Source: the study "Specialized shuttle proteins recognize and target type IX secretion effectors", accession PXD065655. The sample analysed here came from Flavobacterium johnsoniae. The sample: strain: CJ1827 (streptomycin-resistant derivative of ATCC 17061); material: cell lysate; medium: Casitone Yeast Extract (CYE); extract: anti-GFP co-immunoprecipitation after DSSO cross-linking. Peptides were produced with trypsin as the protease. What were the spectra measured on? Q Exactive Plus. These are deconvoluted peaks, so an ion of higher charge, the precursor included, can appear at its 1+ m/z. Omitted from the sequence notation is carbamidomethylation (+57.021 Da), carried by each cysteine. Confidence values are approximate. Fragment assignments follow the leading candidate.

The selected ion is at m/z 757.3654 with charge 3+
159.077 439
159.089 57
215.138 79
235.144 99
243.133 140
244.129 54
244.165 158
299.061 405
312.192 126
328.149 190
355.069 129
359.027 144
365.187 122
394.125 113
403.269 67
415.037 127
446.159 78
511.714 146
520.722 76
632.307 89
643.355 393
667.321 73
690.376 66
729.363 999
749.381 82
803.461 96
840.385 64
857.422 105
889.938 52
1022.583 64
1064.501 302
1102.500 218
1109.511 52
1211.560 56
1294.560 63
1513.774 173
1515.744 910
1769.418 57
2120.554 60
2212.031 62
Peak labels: 632.307 -> y7, 729.363 -> y8 +P, 365.187 -> y8^2, 857.422 -> y9 +Q, 312.192 -> b3 +[Formyl]-GLI, 1064.501 -> b10, 1211.560 -> b11 +F
Best hit: [Formyl]-GLIVHQGTDDFTTQPTGNAGGR (outside chance, 25%)
Neutral mass: 2269.074 Da